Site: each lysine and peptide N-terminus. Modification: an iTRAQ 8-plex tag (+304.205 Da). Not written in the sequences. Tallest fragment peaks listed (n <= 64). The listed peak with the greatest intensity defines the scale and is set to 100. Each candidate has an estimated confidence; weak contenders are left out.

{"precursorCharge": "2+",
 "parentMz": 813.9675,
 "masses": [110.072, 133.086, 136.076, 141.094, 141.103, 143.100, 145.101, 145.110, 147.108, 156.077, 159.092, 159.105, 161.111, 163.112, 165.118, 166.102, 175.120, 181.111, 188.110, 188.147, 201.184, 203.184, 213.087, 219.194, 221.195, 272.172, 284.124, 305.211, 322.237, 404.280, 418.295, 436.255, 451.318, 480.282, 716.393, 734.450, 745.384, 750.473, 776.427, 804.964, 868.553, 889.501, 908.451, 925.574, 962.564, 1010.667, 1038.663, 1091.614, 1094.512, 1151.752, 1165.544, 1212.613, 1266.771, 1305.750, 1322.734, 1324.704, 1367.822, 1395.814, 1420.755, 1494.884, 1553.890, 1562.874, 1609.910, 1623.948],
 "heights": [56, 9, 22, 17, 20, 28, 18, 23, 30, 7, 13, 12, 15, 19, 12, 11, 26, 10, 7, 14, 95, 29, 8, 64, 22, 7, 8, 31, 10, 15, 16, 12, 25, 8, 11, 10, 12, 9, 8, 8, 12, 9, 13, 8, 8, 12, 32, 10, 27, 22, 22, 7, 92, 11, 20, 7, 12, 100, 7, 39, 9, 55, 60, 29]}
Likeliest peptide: MKGLIDEVN - secure, 99%
Molecular formula: C57[13C]14H123N17[15N]2O21S | Monoisotopic mass: 1625.9272 Da | Share of listed intensity explained: 27% | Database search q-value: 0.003 | From protein: Fibrinogen alpha chain (FGA, P02671) | Position in protein: 70-78 | Species: Homo sapiens | Order taken from the database: none
Explained peaks:
  436.255 b1
  868.553 b2
  925.574 b3
  1038.663 b4
  1151.752 b5
  1266.771 b6
  1395.814 b7
  1494.884 b8
  1010.667 a4
  1367.822 a7
  804.964 parent-18(2+)
  305.211 cleaved tag

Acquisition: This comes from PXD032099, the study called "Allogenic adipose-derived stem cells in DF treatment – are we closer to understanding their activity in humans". This one is from Homo sapiens. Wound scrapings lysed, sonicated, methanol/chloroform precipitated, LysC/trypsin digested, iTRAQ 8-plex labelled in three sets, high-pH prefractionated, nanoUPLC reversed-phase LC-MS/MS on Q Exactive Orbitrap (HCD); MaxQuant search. Sample details: material: wound scraping; clinical group: neuropathic diabetic foot ulcer. Peptides were produced with trypsin as the protease. The instrument in this experiment was Q Exactive. These are deconvoluted peaks, so an ion of higher charge, the precursor included, can appear at its 1+ m/z.